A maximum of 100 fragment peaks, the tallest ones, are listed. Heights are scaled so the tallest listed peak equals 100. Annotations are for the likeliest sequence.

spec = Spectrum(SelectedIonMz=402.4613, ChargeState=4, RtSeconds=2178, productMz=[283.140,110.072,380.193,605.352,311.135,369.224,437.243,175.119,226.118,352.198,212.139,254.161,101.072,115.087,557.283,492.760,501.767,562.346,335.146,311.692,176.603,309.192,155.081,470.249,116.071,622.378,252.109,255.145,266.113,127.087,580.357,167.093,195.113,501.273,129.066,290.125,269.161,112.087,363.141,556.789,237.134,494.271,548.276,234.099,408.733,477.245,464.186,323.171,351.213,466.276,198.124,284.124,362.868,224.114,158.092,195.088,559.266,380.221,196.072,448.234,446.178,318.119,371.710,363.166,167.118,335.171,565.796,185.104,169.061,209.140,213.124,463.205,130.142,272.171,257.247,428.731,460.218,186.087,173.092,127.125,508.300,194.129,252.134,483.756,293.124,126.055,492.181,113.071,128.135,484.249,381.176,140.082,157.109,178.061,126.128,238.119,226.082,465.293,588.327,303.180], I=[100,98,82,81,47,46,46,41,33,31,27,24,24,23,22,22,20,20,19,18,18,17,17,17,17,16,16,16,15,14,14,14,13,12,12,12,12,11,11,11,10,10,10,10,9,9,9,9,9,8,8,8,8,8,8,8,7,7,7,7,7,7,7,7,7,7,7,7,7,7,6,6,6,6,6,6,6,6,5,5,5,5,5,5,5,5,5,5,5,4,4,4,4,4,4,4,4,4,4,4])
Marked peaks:
175.119: y1
272.171: y2
369.224: y3
622.378: y5
311.692: y5++
380.221: y6++
408.733: y7++
437.243: y8++
501.273: y9++
565.796: y10++
226.118: b2
283.140: b3
380.193: b4
477.245: b5
157.109: y1-H2O
158.092: y1-NH3
254.161: y2-H2O
351.213: y3-H2O
352.198: y3-NH3
176.603: y3-NH3++
508.300: y4-NH3
605.352: y5-NH3
303.180: y5-NH3++
371.710: y6-NH3++
428.731: y8-NH3++
492.760: y9-NH3++
557.283: y10-NH3++
266.113: b3-NH3
363.166: b4-NH3
460.218: b5-NH3
198.124: a2
255.145: a3
127.087: int. GP-CO
155.081: int. GP
167.093: int. GH-CO
167.118: int. PP-CO
186.087: int. QG
195.088: int. GH
195.113: int. PP
252.109: int. GGH
252.134: int. GPP
381.176: int. GPPQ(deam)
101.072: immonium Q
110.072: immonium H
112.087: immonium R-NH3
Possible sequences:
1. PQGPPQ(deam)QGGHPRPPR [low, 50%]
2. PQGPPQQ(deam)GGHPRPPR [low, 45%]
These differ only in where the modification sits.
Protein's organism: Homo sapiens

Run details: The analysed material came from Homo sapiens. Protein digestion was performed with trypsin. MS/MS fragmentation: HCD.